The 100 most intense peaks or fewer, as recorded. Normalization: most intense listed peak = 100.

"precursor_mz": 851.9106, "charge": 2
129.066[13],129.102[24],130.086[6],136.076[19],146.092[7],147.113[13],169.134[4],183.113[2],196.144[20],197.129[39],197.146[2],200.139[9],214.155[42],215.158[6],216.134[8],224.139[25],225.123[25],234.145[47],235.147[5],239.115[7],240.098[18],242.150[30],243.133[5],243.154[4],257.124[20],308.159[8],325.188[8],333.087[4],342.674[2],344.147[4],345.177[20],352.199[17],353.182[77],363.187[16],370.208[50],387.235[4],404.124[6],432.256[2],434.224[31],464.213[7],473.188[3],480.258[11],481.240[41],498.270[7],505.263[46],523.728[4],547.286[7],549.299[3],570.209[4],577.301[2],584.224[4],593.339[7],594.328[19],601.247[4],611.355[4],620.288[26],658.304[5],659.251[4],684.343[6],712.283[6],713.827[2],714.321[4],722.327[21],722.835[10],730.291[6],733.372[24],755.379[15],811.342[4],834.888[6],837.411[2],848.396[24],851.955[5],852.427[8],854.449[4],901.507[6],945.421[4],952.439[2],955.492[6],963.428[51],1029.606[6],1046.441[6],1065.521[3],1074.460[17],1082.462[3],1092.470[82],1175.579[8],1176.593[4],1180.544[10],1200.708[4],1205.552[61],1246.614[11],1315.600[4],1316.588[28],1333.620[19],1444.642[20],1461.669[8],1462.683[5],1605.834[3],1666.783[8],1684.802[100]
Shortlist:
* QLQQLEDDLDAAESK [0.99]
Theoretical neutral mass: 1701.8057 Da; Error: +0.5 ppm; Source protein: Tropomyosin (NEMVEDRAFT_v1g237239, Q6S5G5); Neutral mass: 1701.807 Da
Fragment assignments: 147.113 [y1] | 234.145 [y2] | 363.187 [y3] | 434.224 [y4] | 505.263 [y5] | 620.288 [y6] | 733.372 [y7] | 848.396 [y8] | 963.428 [y9] | 1092.470 [y10] | 1205.552 [y11] | 1333.620 [y12] | 1461.669 [y13] | 242.150 [b2] | 370.208 [b3] | 498.270 [b4] | 611.355 [b5] | 129.102 [y1-H2O] | 130.086 [y1-NH3] | 216.134 [y2-H2O] | 345.177 [y3-H2O] | 945.421 [y9-H2O] | 1074.460 [y10-H2O] | 1315.600 [y12-H2O] | 1316.588 [y12-NH3] | 658.304 [y12-H2O^2] | 1444.642 [y13-NH3] | 722.327 [y13-H2O^2] | 224.139 [b2-H2O] | 225.123 [b2-NH3] | 352.199 [b3-H2O] | 353.182 [b3-NH3] | 480.258 [b4-H2O] | 481.240 [b4-NH3] | 593.339 [b5-H2O] | 594.328 [b5-NH3] | 837.411 [b7-H2O] | 952.439 [b8-H2O] | 1065.521 [b9-H2O] | 1180.544 [b10-H2O] | 214.155 [a2] | 243.133 [int. LE] | 257.124 [int. QQ] | 344.147 [int. DDL] | 473.188 [int. LEDD] | 215.158 [a2 isotope] | 235.147 [y2 isotope] | 243.154 [b2 isotope] | 722.835 [y13-H2O^2 isotope] | 1462.683 [y13 isotope]

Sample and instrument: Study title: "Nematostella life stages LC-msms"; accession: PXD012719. This one is from Nematostella vectensis. The sample was digested using trypsin. Acquired on Q Exactive. The peak lists were processed by MaxQuant, which moves fragments of known charge to their 1+ m/z.